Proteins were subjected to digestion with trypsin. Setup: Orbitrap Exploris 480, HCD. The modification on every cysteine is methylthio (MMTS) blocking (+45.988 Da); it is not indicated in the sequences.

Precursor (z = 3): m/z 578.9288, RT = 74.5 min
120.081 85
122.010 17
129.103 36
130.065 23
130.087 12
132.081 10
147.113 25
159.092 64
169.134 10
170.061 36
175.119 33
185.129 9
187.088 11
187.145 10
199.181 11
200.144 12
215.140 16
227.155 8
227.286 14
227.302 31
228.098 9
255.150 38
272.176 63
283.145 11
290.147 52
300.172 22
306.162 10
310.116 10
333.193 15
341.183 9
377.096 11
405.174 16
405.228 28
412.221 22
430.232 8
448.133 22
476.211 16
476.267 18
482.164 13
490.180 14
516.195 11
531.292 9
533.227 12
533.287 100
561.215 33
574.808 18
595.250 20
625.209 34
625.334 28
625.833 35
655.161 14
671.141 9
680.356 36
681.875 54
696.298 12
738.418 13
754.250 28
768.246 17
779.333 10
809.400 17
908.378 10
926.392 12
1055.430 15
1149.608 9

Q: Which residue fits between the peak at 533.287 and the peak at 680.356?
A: The separation is 147.069, consistent with phenylalanine (F) at residue mass 147.068.

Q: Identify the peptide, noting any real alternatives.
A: N[Deamidated]GDGHITTEEFGAVMR
Probability: 98%

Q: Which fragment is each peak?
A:
- y5, 533.287
- imm F, 120.081
- y6, 680.356
- y1, 175.119
- y3, 405.228
- b6, 595.250
- y4, 476.267
- y7, 809.400
- b10, 1055.430
- b5, 482.164
- b9, 926.392
- b7, 696.298
- b8-H2O, 779.333
- b9-H2O, 908.378
- DGH internal, 310.116
- y2, 306.162

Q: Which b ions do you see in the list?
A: b5, b6, b7, b9 and b10.

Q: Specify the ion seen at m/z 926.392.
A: The signal at m/z 926.392 is annotated b9: the first 9 residues (NGDGHITTE), charge 1+.

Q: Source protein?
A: Calmodulin-like protein 10 (CML10, P30187), residues 23 to 38 (shared; other genes: 2).

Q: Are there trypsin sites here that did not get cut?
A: The peptide contains none.